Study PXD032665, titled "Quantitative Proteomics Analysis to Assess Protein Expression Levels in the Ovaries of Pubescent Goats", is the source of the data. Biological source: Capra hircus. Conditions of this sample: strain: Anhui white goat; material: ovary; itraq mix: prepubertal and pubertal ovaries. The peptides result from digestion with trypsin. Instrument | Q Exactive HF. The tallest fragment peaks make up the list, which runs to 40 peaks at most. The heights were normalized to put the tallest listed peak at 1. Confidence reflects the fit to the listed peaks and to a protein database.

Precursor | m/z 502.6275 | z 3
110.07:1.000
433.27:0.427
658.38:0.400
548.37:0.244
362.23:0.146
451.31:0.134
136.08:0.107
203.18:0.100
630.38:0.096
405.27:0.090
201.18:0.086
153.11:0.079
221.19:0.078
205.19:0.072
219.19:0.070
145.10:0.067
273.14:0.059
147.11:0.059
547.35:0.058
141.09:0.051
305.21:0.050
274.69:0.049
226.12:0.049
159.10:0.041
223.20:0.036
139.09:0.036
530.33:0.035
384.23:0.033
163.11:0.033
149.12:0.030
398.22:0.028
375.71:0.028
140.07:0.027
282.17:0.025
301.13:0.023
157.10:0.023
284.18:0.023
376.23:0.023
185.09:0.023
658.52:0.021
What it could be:
1. (itraq8)-GAPQHYPK(itraq8), confident, 99%
Chemical formula: C55[13C]14H108N18[15N]2O17; Matched intensity: 70%; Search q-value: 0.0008; Precursor neutral mass: 1504.861 Da; Stretches of unproven order: none
Identified fragments:
- 451.31: y1
- 548.37: y2
- 274.69: y2^2
- 362.23: b1
- 433.27: b2
- 530.33: b3
- 658.38: b4
- 398.22: b5^2
- 405.27: a2
- 630.38: a4
- 226.12: internal PQ
- 110.07: immonium H
- 136.08: immonium Y
- 305.21: cleaved tag